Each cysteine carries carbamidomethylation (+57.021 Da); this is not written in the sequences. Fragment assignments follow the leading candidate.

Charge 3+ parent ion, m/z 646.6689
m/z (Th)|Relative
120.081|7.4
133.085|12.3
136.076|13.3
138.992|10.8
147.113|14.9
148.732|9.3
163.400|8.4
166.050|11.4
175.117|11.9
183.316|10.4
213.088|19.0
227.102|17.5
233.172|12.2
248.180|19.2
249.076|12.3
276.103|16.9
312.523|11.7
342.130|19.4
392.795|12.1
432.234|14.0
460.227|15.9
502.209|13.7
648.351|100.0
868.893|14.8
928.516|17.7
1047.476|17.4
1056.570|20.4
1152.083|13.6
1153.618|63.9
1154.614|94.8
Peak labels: 147.113 is y1+; 1056.570 is y8+; 1153.618 is y9+; 276.103 is b3+; 460.227 is b5+; 342.130 is int PED; 136.076 is imm Y
Putative peptide: AM[+15.9949]GLAPDLPEDLYYLIK (0.90)
Elemental formula: C90H140N18O27S | Theoretical neutral mass: 1936.9856 Da | Precursor mass error: -0.4 ppm | Cleavages seen: 5 of 16 | Protein match: Small ribosomal subunit protein uS15 (RpS13, Q962R6) | Location: 77-93 | Organism: Spodoptera frugiperda | Neutral mass: 1936.985 Da | Residues whose order the peaks leave open: A1-G3, L4-A5, P6-L8, E10-I16

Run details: Species listed for the study: Spodoptera frugiperda and Trichoplusia ni. The sample: strain: High Five; material: cells; extract: tryptic peptides, high pH reversed-phase prefractionated; method: MaxQuant Andromeda peak list, HCD FTMS. Proteins were subjected to digestion with trypsin. Multiply charged fragments may be listed at their singly charged m/z, since the data were charge-deconvoluted.